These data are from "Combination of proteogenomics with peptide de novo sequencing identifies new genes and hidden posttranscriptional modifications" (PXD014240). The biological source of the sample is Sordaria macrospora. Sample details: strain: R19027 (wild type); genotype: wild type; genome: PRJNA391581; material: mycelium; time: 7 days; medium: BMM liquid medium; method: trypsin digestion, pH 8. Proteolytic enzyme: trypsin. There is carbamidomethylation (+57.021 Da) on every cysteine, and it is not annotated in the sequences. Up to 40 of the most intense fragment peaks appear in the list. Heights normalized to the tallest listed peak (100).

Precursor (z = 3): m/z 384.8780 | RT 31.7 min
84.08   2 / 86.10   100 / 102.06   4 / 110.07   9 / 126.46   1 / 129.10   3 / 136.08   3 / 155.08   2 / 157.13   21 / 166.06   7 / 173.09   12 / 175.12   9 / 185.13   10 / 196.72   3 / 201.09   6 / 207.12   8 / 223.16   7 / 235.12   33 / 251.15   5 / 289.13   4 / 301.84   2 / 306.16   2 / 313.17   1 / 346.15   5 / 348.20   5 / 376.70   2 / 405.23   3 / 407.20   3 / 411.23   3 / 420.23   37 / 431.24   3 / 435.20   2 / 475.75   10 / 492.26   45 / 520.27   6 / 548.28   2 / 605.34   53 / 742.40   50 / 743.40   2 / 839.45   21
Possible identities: {"LAEPHISVMR": "99%"}
Molecular formula: C50H85N15O14S | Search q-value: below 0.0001 | Precursor neutral mass: 1151.612 Da | Order not shown by the fragments: none
Ion assignments: 86.10 -> L/I immonium | 102.06 -> E immonium | 110.07 -> H immonium | 157.13 -> a2 | 173.09 -> internal AE-CO | 175.12 -> y1 | 185.13 -> b2 | 201.09 -> internal AE | 207.12 -> internal PH-CO | 223.16 -> internal HI-CO | 235.12 -> internal PH | 251.15 -> internal HI | 289.13 -> y2-NH3 | 306.16 -> y2 | 348.20 -> internal PHI | 405.23 -> y3 | 411.23 -> b4 | 420.23 -> y7^2 | 435.20 -> internal AEPH | 475.75 -> y8-H2O^2 | 492.26 -> y4 | 520.27 -> y9^2 | 548.28 -> b5 | 605.34 -> y5 | 742.40 -> y6 | 839.45 -> y7